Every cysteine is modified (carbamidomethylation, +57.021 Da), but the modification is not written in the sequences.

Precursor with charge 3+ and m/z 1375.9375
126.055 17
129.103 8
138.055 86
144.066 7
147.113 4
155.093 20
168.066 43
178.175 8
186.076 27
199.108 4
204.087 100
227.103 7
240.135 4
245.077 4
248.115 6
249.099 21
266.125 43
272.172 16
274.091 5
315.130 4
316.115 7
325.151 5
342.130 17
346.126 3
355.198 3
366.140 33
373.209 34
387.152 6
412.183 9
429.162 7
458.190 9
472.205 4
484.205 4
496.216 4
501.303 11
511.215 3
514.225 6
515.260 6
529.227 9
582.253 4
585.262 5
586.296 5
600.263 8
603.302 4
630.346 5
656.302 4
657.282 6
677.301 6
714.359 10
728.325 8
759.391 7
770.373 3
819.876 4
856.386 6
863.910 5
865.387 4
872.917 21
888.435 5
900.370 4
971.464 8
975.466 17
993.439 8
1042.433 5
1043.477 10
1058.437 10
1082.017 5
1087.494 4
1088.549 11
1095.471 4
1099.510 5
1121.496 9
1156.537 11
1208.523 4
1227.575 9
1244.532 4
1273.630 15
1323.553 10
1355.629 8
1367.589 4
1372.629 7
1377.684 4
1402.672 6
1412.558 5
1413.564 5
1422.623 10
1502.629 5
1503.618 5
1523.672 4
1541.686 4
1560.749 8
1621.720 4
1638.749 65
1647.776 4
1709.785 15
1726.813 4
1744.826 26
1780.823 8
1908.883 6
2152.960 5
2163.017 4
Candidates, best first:
- HQPGQESTQQSDVTEDGESPEDPSGTEGQLSEEEKPEK (confidence 99%)
Elemental formula: C166H257N47O76; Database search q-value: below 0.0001; From protein: Seipin (Bscl2, Q9Z2E9); Residues: 291-328; Organism: Mus musculus; Observed mass: 4124.791 Da; Order not shown by the fragments: H1-Q2, P3-E6, S7-T8, E15-S19, P20-D22, G25-T26, G28-Q29, P36-E37
Annotation: 147.113 = y1+; 373.209 = y3+; 501.303 = y4+; 630.346 = y5+; 759.391 = y6+; 888.435 = y7+; 975.466 = y8+; 1088.549 = y9+; 1273.630 = y11+; 1402.672 = y12+; 1560.749 = y14+; 1647.776 = y15+; 1744.826 = y16+; 872.917 = y16++; 1043.477 = y19++; 266.125 = b2+; 677.301 = b6+; 865.387 = b8+; 993.439 = b9+; 1121.496 = b10+; 1208.523 = b11+; 1323.553 = b12+; 1422.623 = b13+; 1523.672 = b14+; 129.103 = y1-H2O+; 355.198 = y3-H2O+; 1726.813 = y16-H2O+; 863.910 = y16-H2O++; 248.115 = b2-H2O+; 249.099 = b2-NH3+; 315.130 = int GQE; 342.130 = int PED; 346.126 = int TED; 412.183 = int PGQE; 429.162 = int SPED; 472.205 = int PSGTE
Apparently also in the isolation window: DEAAAAAGGEGAAAPGEQAGGAGAEGAAGGEPR (2+, m/z 1376.12): 245.077 = b2+; 272.172 = y2+; 316.115 = b3+; 387.152 = b4+; 458.190 = b5+; 515.260 = y5+; 529.227 = b6+; 586.296 = y6+; 600.263 = b7+; 657.282 = b8+; 714.359 = y8+; 900.370 = b11+; 1099.510 = y13+; 1156.537 = y14+; 1227.575 = y15+; 1355.629 = y16+; 1541.686 = y18+; 1638.749 = y19+; 1709.785 = y20+; 1780.823 = y21+; 1908.883 = y23+

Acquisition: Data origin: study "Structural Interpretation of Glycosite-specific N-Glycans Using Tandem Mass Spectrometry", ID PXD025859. Experimental condition: organism: Mus musculus; material: brain; treatment: untreated; extract: MAX glycopeptide enrichment. Proteolysis was carried out with trypsin. Note that the data were acquired on Orbitrap Fusion Lumos with HCD fragmentation.